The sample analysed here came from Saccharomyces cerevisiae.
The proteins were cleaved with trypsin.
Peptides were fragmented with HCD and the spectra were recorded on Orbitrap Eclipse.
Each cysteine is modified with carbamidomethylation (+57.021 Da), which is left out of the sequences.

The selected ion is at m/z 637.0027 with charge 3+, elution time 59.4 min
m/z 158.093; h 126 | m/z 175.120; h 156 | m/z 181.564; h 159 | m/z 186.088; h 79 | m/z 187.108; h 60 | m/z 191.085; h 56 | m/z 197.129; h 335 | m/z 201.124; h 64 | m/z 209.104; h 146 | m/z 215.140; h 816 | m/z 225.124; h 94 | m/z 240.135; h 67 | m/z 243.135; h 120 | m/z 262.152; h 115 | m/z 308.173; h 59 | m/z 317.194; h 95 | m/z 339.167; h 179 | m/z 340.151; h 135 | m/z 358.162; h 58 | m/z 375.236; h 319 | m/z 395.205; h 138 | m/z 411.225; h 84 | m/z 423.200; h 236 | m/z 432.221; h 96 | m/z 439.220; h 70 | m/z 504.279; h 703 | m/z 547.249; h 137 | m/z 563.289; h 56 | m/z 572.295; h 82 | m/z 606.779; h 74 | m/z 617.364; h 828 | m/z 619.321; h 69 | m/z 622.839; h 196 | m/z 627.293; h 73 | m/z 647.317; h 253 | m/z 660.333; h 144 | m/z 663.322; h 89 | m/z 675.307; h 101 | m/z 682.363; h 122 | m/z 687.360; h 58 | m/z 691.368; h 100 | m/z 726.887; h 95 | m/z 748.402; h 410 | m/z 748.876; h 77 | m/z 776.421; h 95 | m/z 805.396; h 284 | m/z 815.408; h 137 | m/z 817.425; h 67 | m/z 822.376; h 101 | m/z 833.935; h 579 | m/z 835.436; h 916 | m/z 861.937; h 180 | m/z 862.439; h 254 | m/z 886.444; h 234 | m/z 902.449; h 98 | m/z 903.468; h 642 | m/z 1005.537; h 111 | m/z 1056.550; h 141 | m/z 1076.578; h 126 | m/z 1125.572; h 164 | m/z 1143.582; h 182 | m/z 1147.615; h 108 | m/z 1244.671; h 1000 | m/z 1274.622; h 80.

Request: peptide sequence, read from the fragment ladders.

The precursor m/z of 637.0027 at charge 3+ translates to a neutral mass of 1907.986 Da.

y series (read from the C-terminus; start 19.018, water plus a proton):
y1 175.120: +156.102 = R
y2 262.152: +87.032 = S
y3 375.236: +113.084 = L/I
y4 504.279: +129.043 = E
y5 617.364: +113.085 = L/I
y6 748.402: +131.038 = M
y7 835.436: +87.034 = S
y ion 1005.537: +170.101 = a gap, perhaps A + V, or G + L/I
y ion 1076.578: +71.041 = A
y ion 1147.615: +71.037 = A
y ion 1244.671: +97.056 = P
What remains between the final y ion and the whole peptide (MH+)? 664.32 = a stretch of undetermined residues

b ions read from the N-terminal end; the starting point is a proton (1.007):
b2 243.135: +242.128 = a gap, perhaps E + L/I, or K + N
b3 358.162: +115.027 = D

Across the two ladders, b 358.162 to the complement of y 1244.671: 307.17 = a stretch of undetermined residues

The steps fix [242.128 Da]D[307.17 Da]PAA[170.101 Da]SMLELSR, where a mass stands for residues that they leave open. L stands for leucine or isoleucine, which have the same mass.

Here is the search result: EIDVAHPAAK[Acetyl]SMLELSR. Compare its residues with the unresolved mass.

242.128 Da is EI, whose residues add up to 242.127.
307.17 Da is VAH, whose residues add up to 307.164.
170.101 Da is K[Acetyl], whose residues add up to 170.106.
Calculated mass 1907.977 Da; observed 1907.986 Da.

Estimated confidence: almost certain
Marked peaks:
1244.67,y(11)
835.44,y(7)
617.36,y(5)
215.14,a(2)
504.28,y(4)
833.94,y(15)²⁺
748.40,y(6)
375.24,y(3)
647.32,b(6)-H2O
423.20,internal DVAH
886.44,b(9)-H2O
622.84,y(11)²⁺
1143.58,b(11)-H2O
175.12,y(1)
209.10,internal AH
1056.55,b(10)-H2O
815.41,b(8)-H2O
340.15,b(3)-H2O
1076.58,y(9)
158.09,y(1)-NH3
682.36,y(12)-H2O²⁺
243.14,b(2)
262.15,y(2)
1005.54,y(8)
1147.62,y(10)
691.37,y(12)²⁺
726.89,y(13)²⁺
776.42,y(14)²⁺
225.12,b(2)-H2O
572.30,b(11)-H2O²⁺
1274.62,b(12)-H2O
439.22,b(4)-H2O
817.43,y(7)-H2O
240.14,internal PAA
201.12,internal LS
308.17,internal VAH
358.16,b(3)